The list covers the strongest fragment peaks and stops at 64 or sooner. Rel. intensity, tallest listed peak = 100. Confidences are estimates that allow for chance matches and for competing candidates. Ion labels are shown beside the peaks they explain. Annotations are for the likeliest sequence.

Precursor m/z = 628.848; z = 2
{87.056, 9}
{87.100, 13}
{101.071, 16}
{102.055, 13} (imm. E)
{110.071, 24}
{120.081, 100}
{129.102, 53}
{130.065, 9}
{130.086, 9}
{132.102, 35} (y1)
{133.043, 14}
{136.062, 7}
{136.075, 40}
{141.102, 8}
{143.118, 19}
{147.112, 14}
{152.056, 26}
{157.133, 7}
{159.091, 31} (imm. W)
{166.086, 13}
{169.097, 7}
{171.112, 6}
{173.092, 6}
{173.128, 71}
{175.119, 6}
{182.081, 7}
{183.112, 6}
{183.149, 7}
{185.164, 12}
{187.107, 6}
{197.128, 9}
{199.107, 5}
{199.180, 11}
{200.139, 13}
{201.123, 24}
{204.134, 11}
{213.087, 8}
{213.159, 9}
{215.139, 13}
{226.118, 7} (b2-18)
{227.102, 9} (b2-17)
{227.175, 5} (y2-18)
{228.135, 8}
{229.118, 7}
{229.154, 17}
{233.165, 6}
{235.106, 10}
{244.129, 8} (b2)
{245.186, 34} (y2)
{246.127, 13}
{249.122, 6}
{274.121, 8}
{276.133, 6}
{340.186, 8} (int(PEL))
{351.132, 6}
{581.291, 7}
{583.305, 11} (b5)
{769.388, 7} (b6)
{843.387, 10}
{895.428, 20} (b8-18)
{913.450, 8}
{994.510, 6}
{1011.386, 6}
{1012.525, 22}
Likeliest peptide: KDPELWGSVLL
Confidence: 0.99
PTMs: none | Elemental formula: C59H93N13O17 | Bonds covered: 5 of 10 | Residues the ladder does not order: K1-D2, P3-L5, G7-V9

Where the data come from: Derived from Mus musculus. Sample details: strain: NOD; material: pancreatic islets. The peptides result from digestion with trypsin. The measurements were made on timsTOF. Fragment peaks have been charge-reduced to 1+ wherever their charge could be determined.